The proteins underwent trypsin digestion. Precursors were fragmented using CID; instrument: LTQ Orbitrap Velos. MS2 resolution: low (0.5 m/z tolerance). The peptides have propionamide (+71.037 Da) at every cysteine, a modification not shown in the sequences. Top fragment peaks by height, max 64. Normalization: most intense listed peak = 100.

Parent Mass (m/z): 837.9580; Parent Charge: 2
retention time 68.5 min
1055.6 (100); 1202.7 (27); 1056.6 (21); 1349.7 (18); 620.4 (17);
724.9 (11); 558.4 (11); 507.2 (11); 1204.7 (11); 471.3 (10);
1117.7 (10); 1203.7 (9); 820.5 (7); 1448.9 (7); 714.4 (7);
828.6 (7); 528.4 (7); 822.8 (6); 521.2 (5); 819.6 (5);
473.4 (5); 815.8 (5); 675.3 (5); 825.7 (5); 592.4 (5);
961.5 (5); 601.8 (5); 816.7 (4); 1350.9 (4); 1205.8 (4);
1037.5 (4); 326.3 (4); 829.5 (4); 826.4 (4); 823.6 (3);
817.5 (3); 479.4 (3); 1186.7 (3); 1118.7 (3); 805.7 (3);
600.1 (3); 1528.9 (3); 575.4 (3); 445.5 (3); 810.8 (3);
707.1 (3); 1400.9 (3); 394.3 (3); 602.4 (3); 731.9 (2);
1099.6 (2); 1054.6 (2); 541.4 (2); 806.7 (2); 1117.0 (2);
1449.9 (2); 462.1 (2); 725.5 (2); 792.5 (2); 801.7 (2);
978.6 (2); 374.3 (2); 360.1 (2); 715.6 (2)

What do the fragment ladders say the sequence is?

Charge 2+ and m/z 837.9580 put the neutral mass of the precursor at 1673.901 Da.

y series read C-terminus first; origin at water plus a proton (19.018):
y ion 374.3: +355.3 = residues not identified by this step
y ion 471.3: +97.0 = P
y ion 558.4: +87.1 = S
y ion 714.4: +156.0 = a gap consistent with R, or G + V
y ion 1055.6: +341.2 = residues not identified by this step
y ion 1202.7: +147.1 = F
y ion 1349.7: +147.0 = F
y ion 1448.9: +99.2 = V
End of the y ladder to MH+: 226.0 = a gap consistent with E + P, or L/I + L/I

b ions: N-terminus first, starting mass one proton (1.007):
b ion 326.3: +325.3 = residues not identified by this step
b ion 473.4: +147.1 = F
b ion 620.4: +147.0 = F
b ion 961.5: +341.1 = residues not identified by this step
b ion 1117.7: +156.2 = a gap consistent with R, or G + V
b ion 1204.7: +87.0 = S
b ion 1400.9: +196.2 = a gap consistent with P + V
b ion 1528.9: +128.0 = K/Q
Interval from the last b ion to the full peptide (MH+ less H2O): 128.0 = K/Q

Given the precursor mass, the b ion at 1400.9 and the y ion at 374.3 break bonds that are 99.3 apart: V

These steps get as far as [gap 226.0]VFF[gap 341.1][gap 156.2]SPV(K/Q)(K/Q), leaving the gaps open.

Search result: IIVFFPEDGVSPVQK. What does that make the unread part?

II weighs 226.168, for the gap of 226.0.
PED weighs 341.122, for the gap of 341.1.
GV weighs 156.090, for the gap of 156.2.
The peptide's calculated mass is 1673.903 Da.

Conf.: confident
Peak labels: 1055.6: y10, 1202.7: y11, 1056.6: y10 isotope, 1349.7: y12, 620.4: b5, 724.9: y13^2+, 558.4: y5, 1204.7: b11, 471.3: y4, 1117.7: b10, 1203.7: y11 isotope, 1448.9: y13, 714.4: y7, 528.4: y10^2+, 473.4: b4, 592.4: a5, 961.5: b8, 1350.9: y12 isotope, 1205.8: b11 isotope, 1037.5: y10-H2O, 326.3: b3, 1186.7: b11-H2O, 1118.7: b10 isotope, 1528.9: b14, 445.5: a4, 1400.9: b13, 602.4: b5-H2O, 1099.6: b10-H2O, 541.4: y5-NH3, 1449.9: y13 isotope, 374.3: y3, 715.6: y7 isotope